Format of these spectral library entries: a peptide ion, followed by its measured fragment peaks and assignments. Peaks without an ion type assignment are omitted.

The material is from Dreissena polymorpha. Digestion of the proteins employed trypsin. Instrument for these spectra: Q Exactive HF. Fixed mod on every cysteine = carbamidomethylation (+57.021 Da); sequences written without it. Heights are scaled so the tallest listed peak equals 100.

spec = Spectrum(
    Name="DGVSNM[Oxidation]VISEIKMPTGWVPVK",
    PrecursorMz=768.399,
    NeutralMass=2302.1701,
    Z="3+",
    peakList=[(159.091, 10, "imm(W)"), (173.056, 17, "b2+"), (244.129, 17, "a3+"), (246.180, 8, "y2+"), (272.124, 20, "b3+"), (312.157, 4, "int. ISE-H2O"), (330.166, 8, "int. ISE"), (341.145, 6, "b4-H2O+"), (343.234, 100, "y3+"), (349.116, 22, "int. SNM[Oxidation]"), (361.154, 8, "int. NM[Oxidation]V"), (442.303, 9, "y4+"), (448.183, 16, "int. VSNM[Oxidation]"), (541.278, 16, "int. PTGWV"), (603.208, 8, "b6-NH3+"), (685.404, 9, "y6+"), (736.401, 9, "y13++"), (786.452, 5, "y7+"), (792.942, 10, "y14++"), (842.477, 7, "y15++"), (883.503, 66, "y8+"), (1014.544, 27, "y9+"), (1142.638, 19, "y10+"), (1255.717, 6, "y11+"), (1256.713, 6, "y11+ isotope"), (1384.768, 5, "y12+"), (1471.800, 17, "y13+")]
)
Match probability: 0.99

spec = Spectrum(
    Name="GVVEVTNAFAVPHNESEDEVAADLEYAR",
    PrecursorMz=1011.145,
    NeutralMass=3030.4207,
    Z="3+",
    peakList=[(219.113, 12, "int. AF"), (229.118, 52, "int. VE"), (235.118, 34, "int. PH"), (244.092, 11, "int. NE"), (256.165, 41, "b3+"), (287.135, 13, "int. TNA"), (290.148, 6, "int. AFA"), (326.170, 70, "y5++"), (328.184, 19, "int. VVE"), (333.154, 7, "int. NAF"), (357.215, 11, "a4+"), (367.197, 6, "b4-H2O+"), (385.209, 46, "b4+"), (386.206, 13, "int. VTNA"), (404.192, 6, "int. NAFA"), (409.217, 25, "y3+"), (651.345, 52, "y5+"), (682.342, 22, "b7-NH3+"), (753.371, 6, "b8-NH3+"), (766.375, 24, "y6+"), (837.404, 35, "y7+"), (908.447, 67, "y8+"), (915.894, 6, "y16-NH3++"), (924.410, 36, "y16++"), (963.934, 6, "y17-H2O++"), (964.417, 16, "y17-NH3++"), (972.934, 100, "y17++"), (1007.513, 22, "y9+"), (1022.468, 16, "y18++"), (1118.534, 6, "y10-H2O+"), (1136.558, 36, "y10+"), (1251.562, 20, "y11+"), (1380.620, 5, "y12+"), (1467.665, 28, "y13+"), (1596.688, 18, "y14+"), (1710.754, 44, "y15+"), (1847.816, 6, "y16+"), (1927.830, 11, "y17-NH3+"), (1944.865, 96, "y17+")]
)
Match probability: 0.99

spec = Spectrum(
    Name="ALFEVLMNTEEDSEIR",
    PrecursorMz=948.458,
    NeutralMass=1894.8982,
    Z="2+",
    peakList=[(157.133, 20, "a2+"), (175.119, 23, "y1+"), (185.129, 24, "b2+"), (201.123, 8, "int. EV-CO"), (213.160, 3, "int. VL"), (215.140, 4, "int. EI-CO"), (217.081, 12, "int. SE"), (229.118, 8, "int. EV"), (233.166, 3, "int. LF-CO"), (243.134, 3, "int. EI"), (245.131, 3, "int. LM"), (249.123, 9, "int. FE-CO"), (261.159, 9, "int. LF"), (277.119, 58, "int. FE"), (288.203, 22, "y2+"), (332.196, 27, "b3+"), (376.187, 27, "int. FEV"), (390.204, 9, "int. LFE"), (433.245, 9, "a4+"), (461.238, 35, "b4+"), (489.270, 10, "int. LFEV"), (504.277, 34, "y4+"), (532.312, 8, "a5+"), (542.301, 3, "b5-H2O+"), (560.310, 22, "b5+"), (619.304, 11, "y5+"), (673.388, 8, "b6+"), (748.347, 16, "y6+"), (877.392, 19, "y7+"), (978.433, 27, "y8+"), (1074.469, 9, "y9-H2O+"), (1075.457, 24, "y9-NH3+"), (1092.479, 73, "y9+"), (1206.499, 16, "y10-NH3+"), (1223.521, 100, "y10+"), (1318.586, 9, "y11-H2O+"), (1319.590, 16, "y11-NH3+"), (1336.608, 92, "y11+"), (1435.672, 31, "y12+"), (1564.713, 13, "y13+")]
)
Match probability: 0.99

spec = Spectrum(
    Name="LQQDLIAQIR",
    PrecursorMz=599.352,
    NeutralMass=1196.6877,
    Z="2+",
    peakList=[(84.045, 11, "imm(Q-NH3)"), (86.097, 100, "imm(L/I)"), (88.040, 2, "imm(D)"), (101.071, 9, "imm(Q)"), (112.087, 4, "imm(R-NH3)"), (129.113, 1, "imm(R)"), (158.093, 4, "y1-NH3+"), (175.119, 27, "y1+"), (199.181, 4, "int. LI-CO"), (200.104, 3, "int. AQ"), (201.123, 4, "int. DL-CO"), (214.155, 2, "a2+"), (225.123, 12, "b2-NH3+"), (227.176, 1, "int. LI"), (229.119, 3, "int. DL"), (242.150, 21, "b2+"), (244.093, 5, "int. QD"), (271.177, 2, "y2-NH3+"), (288.204, 5, "y2+"), (313.185, 2, "int. IAQ"), (357.177, 4, "int. QDL"), (416.261, 3, "y3+"), (468.207, 2, "b4-NH3+"), (469.774, 3, "y8-H2O++"), (470.271, 5, "y4-NH3+"), (485.238, 1, "b4+"), (487.298, 24, "y4+"), (533.805, 5, "y9-H2O++"), (713.467, 19, "y6+"), (828.494, 18, "y7+"), (938.542, 3, "y8-H2O+"), (939.534, 7, "y8-NH3+"), (956.551, 33, "y8+")]
)
Match probability: 0.99

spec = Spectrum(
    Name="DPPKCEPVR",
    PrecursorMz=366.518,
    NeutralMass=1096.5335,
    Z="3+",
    peakList=[(84.045, 5, "imm(E-H2O)"), (84.081, 52, "imm(K-NH3)"), (88.040, 22, "a1+"), (102.056, 9, "imm(E)"), (175.119, 62, "y1+"), (185.092, 100, "a2+"), (186.124, 6, "y3++"), (197.127, 5, "int. PV"), (213.086, 6, "b2+"), (226.155, 21, "int. PK"), (274.188, 12, "y2+"), (290.081, 5, "int. CE"), (354.215, 9, "y3-NH3+"), (371.240, 69, "y3+"), (386.191, 9, "y6-NH3++"), (394.707, 21, "y6++"), (434.224, 5, "y7-H2O++"), (443.235, 41, "y7++"), (500.286, 15, "y4+"), (642.304, 6, "y5-H2O+"), (660.313, 95, "y5+"), (788.405, 28, "y6+")]
)
Match probability: 0.99